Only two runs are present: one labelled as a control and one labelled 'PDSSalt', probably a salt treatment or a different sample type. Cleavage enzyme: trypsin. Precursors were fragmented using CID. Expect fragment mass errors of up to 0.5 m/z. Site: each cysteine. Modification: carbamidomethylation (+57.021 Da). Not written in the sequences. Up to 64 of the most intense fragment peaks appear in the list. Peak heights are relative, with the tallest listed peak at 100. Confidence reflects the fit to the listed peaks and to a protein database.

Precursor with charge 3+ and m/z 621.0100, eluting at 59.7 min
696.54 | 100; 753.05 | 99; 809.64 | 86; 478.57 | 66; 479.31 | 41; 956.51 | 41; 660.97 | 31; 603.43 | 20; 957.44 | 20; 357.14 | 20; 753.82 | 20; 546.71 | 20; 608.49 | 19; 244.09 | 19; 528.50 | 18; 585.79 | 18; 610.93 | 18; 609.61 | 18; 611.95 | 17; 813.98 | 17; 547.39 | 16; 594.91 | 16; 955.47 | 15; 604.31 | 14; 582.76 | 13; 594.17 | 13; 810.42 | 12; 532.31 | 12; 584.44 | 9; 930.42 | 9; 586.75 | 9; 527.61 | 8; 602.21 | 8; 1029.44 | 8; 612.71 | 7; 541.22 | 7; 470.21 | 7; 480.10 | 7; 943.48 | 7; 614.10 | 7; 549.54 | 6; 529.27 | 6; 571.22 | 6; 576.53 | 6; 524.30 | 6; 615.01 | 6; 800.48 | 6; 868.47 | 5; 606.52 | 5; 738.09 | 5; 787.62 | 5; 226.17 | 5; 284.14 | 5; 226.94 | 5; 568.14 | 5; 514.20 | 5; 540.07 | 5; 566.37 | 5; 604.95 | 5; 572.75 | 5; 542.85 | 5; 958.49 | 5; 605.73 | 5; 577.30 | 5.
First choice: DQLLALDPLDKDHVIR - weak, 50%; DQLIALDPLDKDHVIR - weak, 50%
I/L variants: identical fragment masses.
Measured neutral mass: 1860.008 Da
Ions assigned, assuming the first: 696.54 = y12²⁺, 753.05 = y13²⁺, 809.64 = y14²⁺, 660.97 = y11²⁺, 357.14 = b3, 546.71 = y9²⁺, 244.09 = b2, 582.76 = y15³⁺, 541.22 = b5, 470.21 = b4, 738.09 = b13²⁺, 787.62 = b14²⁺, 226.17 = b2-H2O